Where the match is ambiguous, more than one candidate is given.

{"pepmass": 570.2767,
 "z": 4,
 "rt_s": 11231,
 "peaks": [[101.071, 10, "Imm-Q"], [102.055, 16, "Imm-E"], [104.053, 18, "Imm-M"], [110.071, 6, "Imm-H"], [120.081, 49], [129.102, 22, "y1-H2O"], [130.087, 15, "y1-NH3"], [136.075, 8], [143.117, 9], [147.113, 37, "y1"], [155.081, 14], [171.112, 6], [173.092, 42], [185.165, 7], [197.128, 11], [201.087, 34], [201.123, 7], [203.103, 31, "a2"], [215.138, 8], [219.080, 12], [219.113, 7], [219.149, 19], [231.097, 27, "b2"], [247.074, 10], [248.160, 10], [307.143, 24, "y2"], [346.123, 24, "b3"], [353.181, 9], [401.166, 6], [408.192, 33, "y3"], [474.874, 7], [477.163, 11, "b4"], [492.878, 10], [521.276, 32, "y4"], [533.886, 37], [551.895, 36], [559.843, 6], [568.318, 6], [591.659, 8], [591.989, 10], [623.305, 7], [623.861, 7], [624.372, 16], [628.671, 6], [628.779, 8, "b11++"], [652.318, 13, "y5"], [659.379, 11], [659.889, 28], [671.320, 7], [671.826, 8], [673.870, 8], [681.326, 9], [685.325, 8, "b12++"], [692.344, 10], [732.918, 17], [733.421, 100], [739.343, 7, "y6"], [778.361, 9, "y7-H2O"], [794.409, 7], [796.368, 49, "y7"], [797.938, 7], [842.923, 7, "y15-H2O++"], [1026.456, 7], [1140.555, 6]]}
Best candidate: TEDMVSQLHTNLLGSMLTC(cam)K
Reliability: high
Chemical formula: C94H160N26O33S3; Calculated mass: 2277.0803 Da; Precursor mass error: -1.2 ppm; Intensity explained: 39%; Backbone bonds with an ion: 12 of 19; Protein: 3-oxoacyl-[acyl-carrier-protein] reductase (CBR4, Q8N4T8); Residues: 97-116; Species: Homo sapiens; Observed mass: 2277.078 Da; Residues the ladder does not order: T1-E2, V5-N11

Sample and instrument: Organism(s): Homo sapiens. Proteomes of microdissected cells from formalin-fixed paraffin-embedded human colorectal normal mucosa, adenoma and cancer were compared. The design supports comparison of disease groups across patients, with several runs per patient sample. Experimental condition: material: colorectal tissue, microdissected cells (FFPE); clinical group: adenoma. The digest was prepared with trypsin. The fragments were produced by HCD.